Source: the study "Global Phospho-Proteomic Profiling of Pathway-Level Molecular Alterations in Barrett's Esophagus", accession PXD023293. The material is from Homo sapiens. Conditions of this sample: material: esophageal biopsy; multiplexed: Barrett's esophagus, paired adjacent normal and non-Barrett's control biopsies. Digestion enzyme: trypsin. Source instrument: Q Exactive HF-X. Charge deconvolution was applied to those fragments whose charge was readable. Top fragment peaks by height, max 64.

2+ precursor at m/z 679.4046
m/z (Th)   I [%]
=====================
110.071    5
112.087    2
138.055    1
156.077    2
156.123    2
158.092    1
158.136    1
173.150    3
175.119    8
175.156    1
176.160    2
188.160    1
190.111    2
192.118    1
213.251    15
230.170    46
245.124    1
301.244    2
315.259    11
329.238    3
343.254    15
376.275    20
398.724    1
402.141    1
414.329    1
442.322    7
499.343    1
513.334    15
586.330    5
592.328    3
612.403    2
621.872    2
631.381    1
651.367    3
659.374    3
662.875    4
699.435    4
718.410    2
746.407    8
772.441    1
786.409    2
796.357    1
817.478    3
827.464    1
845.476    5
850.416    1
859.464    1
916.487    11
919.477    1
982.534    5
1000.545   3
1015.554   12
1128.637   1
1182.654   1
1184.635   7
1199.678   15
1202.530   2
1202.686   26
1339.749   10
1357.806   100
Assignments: [(110.071, "H immonium"), (230.170, "cleaved tag"), (315.259, "a1"), (343.254, "b1"), (376.275, "y1"), (414.329, "a2"), (442.322, "b2"), (499.343, "b3"), (513.334, "y2"), (612.403, "y3"), (631.381, "a4"), (659.374, "b4"), (699.435, "y4"), (718.410, "a5"), (746.407, "b5"), (817.478, "a6"), (827.464, "b6-H2O"), (845.476, "b6"), (859.464, "y5"), (916.487, "y6"), (982.534, "b7"), (1015.554, "y7"), (1357.806, "precursor")]
Potential peptides:
  (tmt)-IVGC(cam)SVHK(tmt) - secure
Mods: a TMT 6/10/11-plex tag on the N-terminus, carbamidomethylation on C4 and a TMT 6/10/11-plex tag on K8
Elemental formula: C54[13C]8H106N14[15N]2O15S
Calculated mass: 1356.7953 Da
Error: -0.5 ppm
Intensity explained: 67%
Bond coverage: 7 of 7
Residues whose order the peaks leave open: none